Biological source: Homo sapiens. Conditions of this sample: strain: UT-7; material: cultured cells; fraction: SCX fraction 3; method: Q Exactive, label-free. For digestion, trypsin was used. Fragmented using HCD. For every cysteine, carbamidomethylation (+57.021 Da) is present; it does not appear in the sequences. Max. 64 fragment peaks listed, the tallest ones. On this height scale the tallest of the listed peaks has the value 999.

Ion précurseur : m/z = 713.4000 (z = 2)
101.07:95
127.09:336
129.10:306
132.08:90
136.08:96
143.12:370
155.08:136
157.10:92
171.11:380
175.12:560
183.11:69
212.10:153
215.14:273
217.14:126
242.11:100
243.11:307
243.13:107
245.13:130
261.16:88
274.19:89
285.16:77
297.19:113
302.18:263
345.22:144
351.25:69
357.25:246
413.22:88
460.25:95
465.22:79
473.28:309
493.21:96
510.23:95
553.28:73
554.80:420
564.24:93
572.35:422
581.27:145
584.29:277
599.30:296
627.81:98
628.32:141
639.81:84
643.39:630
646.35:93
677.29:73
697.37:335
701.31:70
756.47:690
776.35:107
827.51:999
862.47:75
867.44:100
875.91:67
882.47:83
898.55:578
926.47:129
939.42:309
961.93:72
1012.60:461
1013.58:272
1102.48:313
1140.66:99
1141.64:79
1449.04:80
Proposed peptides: {"LGNQNAALAVQAVR at M+1": "85%"}
Modified residues: none
Molecular formula: C60H105N21O19
Monoisotopic mass: 1423.7896 Da
Source protein: Arf-GAP with GTPase, ANK repeat and PH domain-containing protein 3 (AGAP3, Q96P47)
Location: 620-633
Taxon: Homo sapiens
Order taken from the database: L1-G2
Peak identities:
* 175.12 = y1
* 274.19 = y2
* 345.22 = y3
* 473.28 = y4
* 572.35 = y5
* 643.39 = y6
* 756.47 = y7
* 827.51 = y8
* 898.55 = y9
* 1012.60 = y10
* 1140.66 = y11
* 171.11 = b2
* 285.16 = b3
* 413.22 = b4
* 510.23 = b5-17
* 581.27 = b6-17
* 143.12 = a2
* 243.11 = int(NQ)
* 101.07 = imm. Q